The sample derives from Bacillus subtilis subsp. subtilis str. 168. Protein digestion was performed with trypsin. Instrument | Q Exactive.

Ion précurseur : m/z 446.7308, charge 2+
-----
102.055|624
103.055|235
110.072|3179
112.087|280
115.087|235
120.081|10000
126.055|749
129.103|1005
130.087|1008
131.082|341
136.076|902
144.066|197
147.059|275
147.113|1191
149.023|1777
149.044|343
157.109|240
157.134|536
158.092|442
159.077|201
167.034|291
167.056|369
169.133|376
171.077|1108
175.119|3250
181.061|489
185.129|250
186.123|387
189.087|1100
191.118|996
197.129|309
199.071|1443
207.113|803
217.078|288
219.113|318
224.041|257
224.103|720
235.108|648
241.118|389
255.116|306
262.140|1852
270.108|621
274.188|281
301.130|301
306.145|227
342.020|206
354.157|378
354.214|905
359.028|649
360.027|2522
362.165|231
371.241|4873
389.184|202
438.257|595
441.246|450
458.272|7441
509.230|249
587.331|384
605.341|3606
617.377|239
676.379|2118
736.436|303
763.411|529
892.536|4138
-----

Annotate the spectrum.
- y_1 +R, 175.119
- y_2 +V, 274.188
- y_3 +P, 371.241
- y_4 +S, 458.272
- y_5 +F, 605.341
- y_6 +A, 676.379
- y_7 +S, 763.411
- y_1-H2O, 157.109
- y_1-NH3, 158.092
- y_3-NH3, 354.214
- y_4-NH3, 441.246
- y_5-H2O, 587.331
- b_2-H2O, 199.071
- b_3-H2O, 270.108
- a_1, 102.055
- a_2, 189.087
- internal-SA-CO, 131.082
- internal-SA, 159.077
- internal-PV-CO, 169.133
- internal-AF-CO, 191.118
- internal-PV, 197.129
- internal-FS-CO, 207.113
- internal-AF, 219.113
- internal-FS, 235.108
- internal-SAF, 306.145
- imm R-NH3, 112.087
- imm F, 120.081

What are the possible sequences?
ESAFSPVR
Assignment confidence: secure